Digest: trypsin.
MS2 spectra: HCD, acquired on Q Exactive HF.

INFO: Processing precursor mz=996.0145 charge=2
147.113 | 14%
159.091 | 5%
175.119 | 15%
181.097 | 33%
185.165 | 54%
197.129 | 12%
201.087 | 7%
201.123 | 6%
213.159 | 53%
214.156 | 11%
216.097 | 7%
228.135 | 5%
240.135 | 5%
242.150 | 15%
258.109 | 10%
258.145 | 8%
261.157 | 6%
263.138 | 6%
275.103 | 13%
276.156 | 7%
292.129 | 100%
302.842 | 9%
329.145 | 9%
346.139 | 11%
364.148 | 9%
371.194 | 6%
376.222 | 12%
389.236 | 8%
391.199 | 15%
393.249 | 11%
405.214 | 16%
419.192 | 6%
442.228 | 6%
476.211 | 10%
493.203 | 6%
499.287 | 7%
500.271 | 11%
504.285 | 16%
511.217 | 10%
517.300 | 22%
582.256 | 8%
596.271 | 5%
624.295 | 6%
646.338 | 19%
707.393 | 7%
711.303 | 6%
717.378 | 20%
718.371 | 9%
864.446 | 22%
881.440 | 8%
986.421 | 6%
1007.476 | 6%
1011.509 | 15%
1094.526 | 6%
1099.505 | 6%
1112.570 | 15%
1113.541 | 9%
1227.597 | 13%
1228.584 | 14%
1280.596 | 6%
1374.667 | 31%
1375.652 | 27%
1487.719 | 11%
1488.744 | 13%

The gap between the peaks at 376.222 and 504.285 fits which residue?
The gap comes to 128.063. The residue that fits is glutamine (Q), residue mass 128.059.

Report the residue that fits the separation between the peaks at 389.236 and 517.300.
The residue matching the gap of 128.064 is glutamine (Q), residue mass 128.059.

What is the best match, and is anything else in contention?
LVYQIFDTFFAEQIEK, probability 0.99

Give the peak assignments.
147.113 y(1); 185.165 a(2); 201.087 internal AE; 213.159 b(2); 214.156 internal QI-CO; 242.150 internal QI; 258.109 internal EQ; 258.145 y(2)-H2O; 263.138 internal VY; 276.156 y(2); 292.129 internal YQ; 329.145 internal AEQ; 346.139 internal FDT-H2O; 364.148 internal FDT; 371.194 internal EQI; 376.222 b(3); 389.236 y(3); 391.199 internal VYQ; 405.214 internal YQI; 442.228 internal AEQI; 476.211 internal FAEQ; 499.287 y(4)-H2O; 500.271 y(4)-NH3; 504.285 b(4); 511.217 internal FDTF; 517.300 y(4); 646.338 y(5); 717.378 y(6); 864.446 y(7); 881.440 y(14)-NH3 2+; 1011.509 y(8); 1112.570 y(9); 1227.597 y(10); 1374.667 y(11); 1487.719 y(12)

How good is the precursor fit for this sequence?
The error is +2.8 ppm, given a calculated m/z of 996.0117.

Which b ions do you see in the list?
b2, b3 and b4.